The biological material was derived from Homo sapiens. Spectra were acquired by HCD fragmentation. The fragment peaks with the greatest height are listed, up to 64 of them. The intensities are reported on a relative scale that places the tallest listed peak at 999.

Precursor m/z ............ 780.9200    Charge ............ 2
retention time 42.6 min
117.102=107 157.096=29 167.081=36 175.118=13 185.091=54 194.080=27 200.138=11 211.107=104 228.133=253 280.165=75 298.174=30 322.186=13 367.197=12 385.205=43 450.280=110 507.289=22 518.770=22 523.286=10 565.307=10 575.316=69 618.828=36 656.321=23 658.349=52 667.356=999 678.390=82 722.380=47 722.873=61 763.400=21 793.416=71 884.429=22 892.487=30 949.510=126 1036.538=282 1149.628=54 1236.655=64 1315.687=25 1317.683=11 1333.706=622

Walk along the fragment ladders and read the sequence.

The uncharged mass of the precursor at m/z 780.9200 (2+) is 1559.825 Da.

We read the y series from the C-terminus, starting from water plus a proton (19.018):
y1 175.118: +156.100 = R
y2 322.186: +147.068 = F
y3 450.280: +128.094 = K
y4 565.307: +115.027 = D
y5 678.390: +113.083 = L/I
y6 793.416: +115.026 = D
y7 892.487: +99.071 = V
y8 949.510: +57.023 = G
y9 1036.538: +87.028 = S
y10 1149.628: +113.090 = L/I
y11 1236.655: +87.027 = S
y12 1333.706: +97.051 = P
From the end of the y ladder to the whole peptide (MH+): 227.13 = a gap that may be A + R, or L/I + N, or Q + V (this step gives no order)

The steps fix (227.13 Da)PSLSGVDLDKFR, where a mass stands for residues that they leave open. L is written for L/I.

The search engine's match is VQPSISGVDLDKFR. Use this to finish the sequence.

VQ weighs 227.127, for the gap of 227.13.
Calculated mass 1559.831 Da; observed 1559.825 Da.

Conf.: 0.99
Interpreted peaks:
* 667.36 = y12++
* 1333.71 = y12
* 1036.54 = y9
* 228.13 = b2
* 949.51 = y8
* 450.28 = y3
* 211.11 = b2-NH3
* 678.39 = y5
* 280.17 = int(PSI-H2O)
* 793.42 = y6
* 575.32 = y10++
* 1236.66 = y11
* 722.87 = y13-NH3++
* 185.09 = int(PS)
* 1149.63 = y10
* 658.35 = y12-H2O++
* 722.38 = y13-H2O++
* 385.21 = int(PSIS)
* 618.83 = y11++
* 167.08 = int(PS-H2O)
* 892.49 = y7
* 298.17 = int(PSI)
* 157.10 = int(GV)
* 1315.69 = y12-H2O
* 507.29 = b5-H2O
* 518.77 = y9++
* 175.12 = y1
* 322.19 = y2
* 200.14 = a2
* 565.31 = y4